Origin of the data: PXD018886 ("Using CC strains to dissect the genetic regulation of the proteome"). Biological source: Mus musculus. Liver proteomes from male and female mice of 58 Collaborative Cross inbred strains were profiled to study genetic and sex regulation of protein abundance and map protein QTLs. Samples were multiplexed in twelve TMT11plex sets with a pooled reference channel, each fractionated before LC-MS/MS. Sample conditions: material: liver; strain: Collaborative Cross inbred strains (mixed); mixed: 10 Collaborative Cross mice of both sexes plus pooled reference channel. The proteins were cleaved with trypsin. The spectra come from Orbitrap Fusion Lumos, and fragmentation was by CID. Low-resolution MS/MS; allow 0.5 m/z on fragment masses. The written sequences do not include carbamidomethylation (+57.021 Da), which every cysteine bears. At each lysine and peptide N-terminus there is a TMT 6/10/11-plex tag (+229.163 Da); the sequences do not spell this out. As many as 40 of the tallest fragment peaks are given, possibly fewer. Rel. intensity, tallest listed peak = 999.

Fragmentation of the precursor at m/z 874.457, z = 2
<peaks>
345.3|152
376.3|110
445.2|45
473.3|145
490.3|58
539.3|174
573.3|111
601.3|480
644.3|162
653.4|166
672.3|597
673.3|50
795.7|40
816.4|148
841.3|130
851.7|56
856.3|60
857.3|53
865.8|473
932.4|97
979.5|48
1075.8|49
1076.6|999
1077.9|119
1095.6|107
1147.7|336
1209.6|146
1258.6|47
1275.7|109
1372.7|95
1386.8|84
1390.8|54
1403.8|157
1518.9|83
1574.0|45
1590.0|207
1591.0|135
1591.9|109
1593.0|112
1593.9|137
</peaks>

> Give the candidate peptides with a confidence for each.
DQQAPYYNYK
Est. probability: 99%
Also possible: -

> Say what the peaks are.
- y1, 376.3
- y2, 539.3
- y3, 653.4
- y4, 816.4
- y5, 979.5
- y5^2, 490.3
- y6, 1076.6
- y7, 1147.7
- y8, 1275.7
- y9, 1403.8
- b1, 345.3
- b2, 473.3
- b3, 601.3
- b4, 672.3
- b6, 932.4
- b7, 1095.6
- b8, 1209.6
- b9, 1372.7
- y8-NH3, 1258.6
- a2, 445.2
- a3, 573.3
- a4, 644.3
- precursor-H2O^2, 865.8
- b4 isotope, 673.3

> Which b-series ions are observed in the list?
b1, b2, b3, b4, b6, b7, b8 and b9.

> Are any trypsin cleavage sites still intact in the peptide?
None were missed.

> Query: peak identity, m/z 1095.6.
That peak, m/z 1095.6, is b7: the first 7 residues (DQQAPYY), charge 1+.